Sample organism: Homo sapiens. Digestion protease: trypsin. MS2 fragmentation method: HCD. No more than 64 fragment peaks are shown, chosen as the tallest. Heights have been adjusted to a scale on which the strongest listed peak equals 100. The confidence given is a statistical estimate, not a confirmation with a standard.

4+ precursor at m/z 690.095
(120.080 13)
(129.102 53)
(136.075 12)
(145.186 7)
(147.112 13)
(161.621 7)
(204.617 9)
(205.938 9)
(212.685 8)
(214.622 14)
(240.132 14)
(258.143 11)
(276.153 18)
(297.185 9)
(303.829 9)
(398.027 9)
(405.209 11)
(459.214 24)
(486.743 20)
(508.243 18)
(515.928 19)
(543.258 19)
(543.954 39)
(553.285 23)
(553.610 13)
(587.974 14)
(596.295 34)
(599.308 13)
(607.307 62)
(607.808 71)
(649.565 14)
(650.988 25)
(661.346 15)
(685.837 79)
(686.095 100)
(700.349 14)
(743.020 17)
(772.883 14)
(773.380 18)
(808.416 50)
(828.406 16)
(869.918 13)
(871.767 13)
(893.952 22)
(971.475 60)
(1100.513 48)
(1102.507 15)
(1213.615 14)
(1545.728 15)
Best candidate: RRDETMQPAKPSFLEYFEQKEK
Posterior probability: 0.99
Modified residues: none | Monoisotopic mass: 2756.3592 Da | Matched intensity: 62% | Backbone bonds with an ion: 11 of 21 | Organism: Homo sapiens | Residues the ladder does not order: R1-D3, E4-Q7, P8-A9, P11-F13, E18-K20
Marked peaks: y1 +K at 147.11, y2 +E at 276.15, y5 +EQK at 661.35, y6 +F at 808.42, y7 +Y at 971.48, y8 +E at 1100.51, b3^2 +RRD at 214.62, b7^2 at 459.21, b9^2 +PA at 543.26, b10 +K at 1213.62, b10^2 at 607.31, b10^3 at 405.21, b13^2 +PSF at 772.88, b14^3 +L at 553.29, b15^2 +E at 893.95, b15^3 at 596.30, y1-H2O at 129.10, y2-H2O at 258.14, y13-NH3^2 at 828.41, p-NH3^4 at 685.84, immonium F at 120.08, immonium Y at 136.08, b10^2 isotope at 607.81, b13^2 isotope at 773.38